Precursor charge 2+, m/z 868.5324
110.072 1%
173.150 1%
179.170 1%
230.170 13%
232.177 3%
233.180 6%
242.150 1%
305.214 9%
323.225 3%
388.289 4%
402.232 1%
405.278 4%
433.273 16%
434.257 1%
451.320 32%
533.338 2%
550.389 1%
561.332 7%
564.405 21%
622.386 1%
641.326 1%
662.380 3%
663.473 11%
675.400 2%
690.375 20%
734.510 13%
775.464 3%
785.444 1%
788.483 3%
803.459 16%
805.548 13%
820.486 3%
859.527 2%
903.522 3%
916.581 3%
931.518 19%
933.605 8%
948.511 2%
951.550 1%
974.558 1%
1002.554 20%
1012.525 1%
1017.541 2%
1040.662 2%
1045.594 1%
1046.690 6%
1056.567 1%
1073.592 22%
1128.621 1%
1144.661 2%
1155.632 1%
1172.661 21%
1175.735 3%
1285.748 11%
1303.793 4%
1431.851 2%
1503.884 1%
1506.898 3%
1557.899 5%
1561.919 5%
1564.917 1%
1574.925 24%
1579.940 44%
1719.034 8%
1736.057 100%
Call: [TMTpro]-QQELQAAVLK[TMTpro]
Probability: 99%
Elemental formula: C65[13C]14H136N16[15N]4O22 | Monoisotopic mass: 1735.0489 Da | Mass error: +0.8 ppm | Share of listed intensity explained: 73% | Backbone bonds with an ion: 9 of 9 | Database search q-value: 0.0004 | Protein: Apoptosis-stimulating of p53 protein 1 isoform X1 (PPP1R13B, A0A9F2KUC1) | Measured neutral mass: 1735.050 Da
Ion assignments:
int. LQ	242.150
cleaved tag	305.214
a1+	405.278
b1+	433.273
y1+	451.320
a2+	533.338
b2+	561.332
y2+	564.405
a3+	662.380
y3+	663.473
b3+	690.375
y4+	734.510
a4+	775.464
b4-H2O+	785.444
b4+	803.459
y5+	805.548
precursor-H2O++	859.527
a5+	903.522
y6-NH3+	916.581
b5+	931.518
y6+	933.605
a6+	974.558
b6+	1002.554
a7+	1045.594
y7+	1046.690
b7-NH3+	1056.567
b7+	1073.592
a8+	1144.661
b8-NH3+	1155.632
b8+	1172.661
y8+	1175.735
b9+	1285.748
y9+	1303.793
precursor+	1736.057

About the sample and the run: Material from Python bivittatus was analysed. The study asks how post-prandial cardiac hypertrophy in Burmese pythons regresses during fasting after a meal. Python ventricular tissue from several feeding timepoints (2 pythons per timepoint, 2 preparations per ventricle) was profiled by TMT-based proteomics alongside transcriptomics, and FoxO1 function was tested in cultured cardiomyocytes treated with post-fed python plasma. The sample: material: heart ventricle tissue; mixed: pooled feeding timepoints (TMT multiplex). Digestion enzyme: trypsin. The instrument was Q Exactive HF-X. Multiply charged fragments may be listed at their singly charged m/z, since the data were charge-deconvoluted.